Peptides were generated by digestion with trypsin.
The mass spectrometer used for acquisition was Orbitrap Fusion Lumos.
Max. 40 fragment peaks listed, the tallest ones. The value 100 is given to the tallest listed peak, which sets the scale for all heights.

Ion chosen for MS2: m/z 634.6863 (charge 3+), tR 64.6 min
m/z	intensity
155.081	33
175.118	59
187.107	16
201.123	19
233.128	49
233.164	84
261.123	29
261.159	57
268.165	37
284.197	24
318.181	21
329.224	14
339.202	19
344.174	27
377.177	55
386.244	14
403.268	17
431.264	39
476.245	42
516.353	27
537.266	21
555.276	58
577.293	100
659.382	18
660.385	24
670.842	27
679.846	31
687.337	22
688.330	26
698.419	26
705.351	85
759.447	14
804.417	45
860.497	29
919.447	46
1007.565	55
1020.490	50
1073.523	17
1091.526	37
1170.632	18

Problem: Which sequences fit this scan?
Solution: LFLGLPGLATDVQTVSN[+0.9840]R (confidence 98%)

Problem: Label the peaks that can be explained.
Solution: 155.081 internal PG, 175.118 y1, 187.107 internal VS, 201.123 internal TV, 233.164 a2, 261.159 b2, 268.165 internal GLP, 284.197 internal LGL, 318.181 internal FLG, 339.202 internal PGLA, 344.174 y6-H2O++, 377.177 y3, 403.268 a4, 431.264 b4, 476.245 y4, 537.266 y10-H2O++, 555.276 internal PGLATD, 577.293 y5, 670.842 y13-H2O++, 679.846 y13++, 687.337 y6-H2O, 688.330 y6-NH3, 698.419 b7, 705.351 y6, 804.417 y7, 919.447 y8, 1020.490 y9, 1073.523 y10-H2O, 1091.526 y10